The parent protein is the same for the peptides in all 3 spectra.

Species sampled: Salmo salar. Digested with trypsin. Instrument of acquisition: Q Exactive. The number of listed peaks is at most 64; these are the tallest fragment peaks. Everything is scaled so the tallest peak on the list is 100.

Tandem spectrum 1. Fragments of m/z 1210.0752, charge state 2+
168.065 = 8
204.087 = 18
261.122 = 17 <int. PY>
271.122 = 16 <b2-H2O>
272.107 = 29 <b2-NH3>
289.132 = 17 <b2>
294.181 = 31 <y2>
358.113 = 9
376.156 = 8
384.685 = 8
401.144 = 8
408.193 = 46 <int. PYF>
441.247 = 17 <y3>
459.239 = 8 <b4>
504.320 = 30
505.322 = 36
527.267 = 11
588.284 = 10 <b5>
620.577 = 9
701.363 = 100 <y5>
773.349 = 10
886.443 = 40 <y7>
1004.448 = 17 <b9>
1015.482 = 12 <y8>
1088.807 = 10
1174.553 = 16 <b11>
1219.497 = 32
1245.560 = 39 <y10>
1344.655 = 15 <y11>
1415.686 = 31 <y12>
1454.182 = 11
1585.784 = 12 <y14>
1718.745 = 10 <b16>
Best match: C[Carbamidomethyl]KGLEMDAVAVTEEGQPYFFK
Reliability: 0.99

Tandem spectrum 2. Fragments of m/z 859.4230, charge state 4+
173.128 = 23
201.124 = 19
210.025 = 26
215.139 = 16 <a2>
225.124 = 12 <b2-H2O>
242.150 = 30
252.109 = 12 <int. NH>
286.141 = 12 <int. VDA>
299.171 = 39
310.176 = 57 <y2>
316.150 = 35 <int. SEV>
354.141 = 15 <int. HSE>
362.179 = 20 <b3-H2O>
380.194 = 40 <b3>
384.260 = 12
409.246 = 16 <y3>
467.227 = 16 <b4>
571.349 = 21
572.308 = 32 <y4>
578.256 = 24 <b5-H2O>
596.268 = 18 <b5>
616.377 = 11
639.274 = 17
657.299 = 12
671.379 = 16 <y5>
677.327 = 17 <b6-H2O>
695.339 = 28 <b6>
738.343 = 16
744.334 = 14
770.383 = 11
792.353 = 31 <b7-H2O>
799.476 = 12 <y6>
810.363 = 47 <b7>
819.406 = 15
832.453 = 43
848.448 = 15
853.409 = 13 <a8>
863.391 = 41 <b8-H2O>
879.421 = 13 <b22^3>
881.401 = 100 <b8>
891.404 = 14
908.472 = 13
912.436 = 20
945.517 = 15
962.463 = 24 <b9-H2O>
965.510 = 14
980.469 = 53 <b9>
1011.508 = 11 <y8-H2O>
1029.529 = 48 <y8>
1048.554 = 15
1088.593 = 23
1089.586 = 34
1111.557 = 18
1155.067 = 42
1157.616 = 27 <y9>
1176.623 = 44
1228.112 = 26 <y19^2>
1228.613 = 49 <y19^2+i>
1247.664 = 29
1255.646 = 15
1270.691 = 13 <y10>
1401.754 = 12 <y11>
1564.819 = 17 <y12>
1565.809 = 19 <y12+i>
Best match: ELHSEVDAVFSYENHLYMIKDDKVYVYK
Reliability: 0.99
Likely co-fragmented peptide: IQGIVDVTKDM[Oxidation]IASGSLSETVIQR (3+), giving b2 242.150, b3 299.171, y5 616.377, y7 832.453, y11 1176.623, y12 1247.664

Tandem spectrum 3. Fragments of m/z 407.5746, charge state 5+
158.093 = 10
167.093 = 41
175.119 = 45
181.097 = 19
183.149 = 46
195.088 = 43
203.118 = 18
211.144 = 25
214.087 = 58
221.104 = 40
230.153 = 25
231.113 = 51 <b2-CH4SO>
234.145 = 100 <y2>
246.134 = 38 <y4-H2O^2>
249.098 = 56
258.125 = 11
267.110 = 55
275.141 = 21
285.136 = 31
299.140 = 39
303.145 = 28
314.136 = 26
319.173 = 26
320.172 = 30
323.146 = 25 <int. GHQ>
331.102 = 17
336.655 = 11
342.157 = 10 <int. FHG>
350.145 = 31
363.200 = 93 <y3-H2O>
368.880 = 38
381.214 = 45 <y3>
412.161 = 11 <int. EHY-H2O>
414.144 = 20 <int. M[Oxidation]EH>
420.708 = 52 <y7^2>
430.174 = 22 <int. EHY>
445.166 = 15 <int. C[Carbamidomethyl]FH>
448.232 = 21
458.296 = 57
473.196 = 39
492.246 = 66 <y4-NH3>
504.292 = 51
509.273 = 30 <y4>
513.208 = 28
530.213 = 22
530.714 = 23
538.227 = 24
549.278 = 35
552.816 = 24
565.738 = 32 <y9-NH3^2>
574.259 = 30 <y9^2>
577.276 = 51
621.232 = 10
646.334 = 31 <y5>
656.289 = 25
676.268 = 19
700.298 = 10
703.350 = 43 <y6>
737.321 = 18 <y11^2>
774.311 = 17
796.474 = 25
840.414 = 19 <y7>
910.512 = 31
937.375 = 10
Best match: FM[Oxidation]EHYYC[Carbamidomethyl]FHGHQFSK
Reliability: 0.99

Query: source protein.
Hemopexin (hpxa, A0A1S3PQV6).

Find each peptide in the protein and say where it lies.
CKGLEMDAVAVTEEGQPYFFK (52-72), FMEHYYCFHGHQFSK (207-221), ELHSEVDAVFSYENHLYMIKDDKVYVYK (304-331).

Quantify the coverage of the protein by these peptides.
A total of 64 of 448 residues (14%).